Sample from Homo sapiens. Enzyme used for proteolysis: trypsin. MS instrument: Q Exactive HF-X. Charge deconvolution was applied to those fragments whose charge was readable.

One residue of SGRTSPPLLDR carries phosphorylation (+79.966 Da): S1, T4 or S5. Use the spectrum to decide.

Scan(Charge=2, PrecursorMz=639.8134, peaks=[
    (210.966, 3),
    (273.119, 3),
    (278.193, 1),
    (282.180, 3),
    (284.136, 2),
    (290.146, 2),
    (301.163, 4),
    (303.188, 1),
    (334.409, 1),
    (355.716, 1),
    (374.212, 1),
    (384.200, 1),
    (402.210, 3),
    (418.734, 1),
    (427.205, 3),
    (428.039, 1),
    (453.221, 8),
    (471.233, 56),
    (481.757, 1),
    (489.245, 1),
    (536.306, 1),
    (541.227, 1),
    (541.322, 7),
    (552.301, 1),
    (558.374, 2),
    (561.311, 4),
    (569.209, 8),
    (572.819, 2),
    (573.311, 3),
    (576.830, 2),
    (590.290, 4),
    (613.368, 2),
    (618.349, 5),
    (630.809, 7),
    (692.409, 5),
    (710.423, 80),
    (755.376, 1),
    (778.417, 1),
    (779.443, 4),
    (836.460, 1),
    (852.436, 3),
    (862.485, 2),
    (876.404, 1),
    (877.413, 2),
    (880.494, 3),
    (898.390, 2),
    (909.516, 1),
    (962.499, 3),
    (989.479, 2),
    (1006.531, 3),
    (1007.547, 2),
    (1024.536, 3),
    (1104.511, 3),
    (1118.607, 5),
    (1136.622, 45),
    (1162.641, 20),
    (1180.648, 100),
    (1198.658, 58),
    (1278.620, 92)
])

The ions b4 at 402.210 and y7 at 877.413 fit S5 and not T4. When tested against b3 at 301.163, b4 at 402.210 and y7 at 877.413, the placement at S5 holds and the placement at S1 does not. The position is S5, as in SGRTS(ph)PPLLDR.

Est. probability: 99%
Peak identities:
- 1278.620: precursor
- 710.423: y6
- 471.233: b5-H3PO4
- 569.209: b5
- 630.809: precursor-H2O++
- 692.409: y6-H2O
- 301.163: b3
- 779.443: y7-H3PO4
- 880.494: y8-H3PO4
- 1006.531: b10-H3PO4
- 1104.511: b10
- 402.210: b4
- 273.119: y2-NH3
- 290.146: y2
- 284.136: b3-NH3
- 877.413: y7
- 989.479: b9
- 613.368: y5
- 778.417: b8-H3PO4
- 536.306: int(PPLLD)
- 876.404: b8
- 384.200: b4-H2O
- 355.716: y6++